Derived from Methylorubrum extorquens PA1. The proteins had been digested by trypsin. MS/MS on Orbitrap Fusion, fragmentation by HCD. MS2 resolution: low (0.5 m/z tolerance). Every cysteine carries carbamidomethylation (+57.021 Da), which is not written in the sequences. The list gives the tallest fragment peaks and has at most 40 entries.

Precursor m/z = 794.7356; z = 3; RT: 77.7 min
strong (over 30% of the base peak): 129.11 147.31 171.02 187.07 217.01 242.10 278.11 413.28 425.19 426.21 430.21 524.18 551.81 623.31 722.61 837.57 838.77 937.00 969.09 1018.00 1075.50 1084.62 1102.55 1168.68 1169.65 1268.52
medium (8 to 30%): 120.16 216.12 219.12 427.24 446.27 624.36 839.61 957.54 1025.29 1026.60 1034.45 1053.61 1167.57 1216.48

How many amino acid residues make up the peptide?
It contains 21 residues.

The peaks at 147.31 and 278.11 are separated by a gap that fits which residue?
The match is methionine (M): gap 130.80, residue mass 131.04.

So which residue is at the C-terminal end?
K, lysine.

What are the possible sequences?
TDVNSTIKNEIDSQDVVVFMK (99%)

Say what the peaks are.
120.16: Imm-F, 129.11: y1-H2O, 147.31: y1, 217.01: b2, 278.11: y2, 425.19: y3, 430.21: b4, 524.18: y4, 551.81: b10²⁺, 623.31: y5, 722.61: y6, 837.57: y7, 1025.29: y18-H2O²⁺, 1034.45: y9-H2O or y18²⁺, 1102.55: b10, 1167.57: y10

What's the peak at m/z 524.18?
That's y4 at m/z 524.18, in other words the last 4 residues (VFMK), charge 1+.

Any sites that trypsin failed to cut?
The count is 1, after K8.

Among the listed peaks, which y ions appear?
y1, y2, y3, y4, y5, y6, y7 and y10.